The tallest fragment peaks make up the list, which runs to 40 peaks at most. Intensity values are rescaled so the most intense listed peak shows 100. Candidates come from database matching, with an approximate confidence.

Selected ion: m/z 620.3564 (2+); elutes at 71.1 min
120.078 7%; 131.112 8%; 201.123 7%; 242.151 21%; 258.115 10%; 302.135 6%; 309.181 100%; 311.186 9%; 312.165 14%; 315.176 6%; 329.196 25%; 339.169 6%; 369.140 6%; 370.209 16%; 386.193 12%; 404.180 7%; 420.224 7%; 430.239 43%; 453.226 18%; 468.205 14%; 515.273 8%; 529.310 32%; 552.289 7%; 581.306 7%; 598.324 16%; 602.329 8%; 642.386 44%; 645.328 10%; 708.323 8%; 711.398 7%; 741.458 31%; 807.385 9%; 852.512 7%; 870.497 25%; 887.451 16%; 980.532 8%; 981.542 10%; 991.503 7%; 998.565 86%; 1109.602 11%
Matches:
1. IQQEVLVTPGR	confident
Modified residues: none | Monoisotopic mass: 1238.6983 Da | Explained intensity: 55% | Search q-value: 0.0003 | Neutral mass: 1238.698 Da
Peak labels:
- 329.196: y3
- 430.239: y4
- 529.310: y5
- 642.386: y6
- 741.458: y7
- 870.497: y8
- 998.565: y9
- 242.151: b2
- 370.209: b3
- 598.324: b5
- 711.398: b6
- 312.165: y3-NH3
- 981.542: y9-NH3
- 1109.602: y10-NH3
- 201.123: internal-VT

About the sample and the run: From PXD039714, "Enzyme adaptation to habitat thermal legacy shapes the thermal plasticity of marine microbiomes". The sample: organism: marine sediment microbial community; material: marine sediment proteome. The digest was prepared with trypsin. What were the spectra measured on? TripleTOF 5600.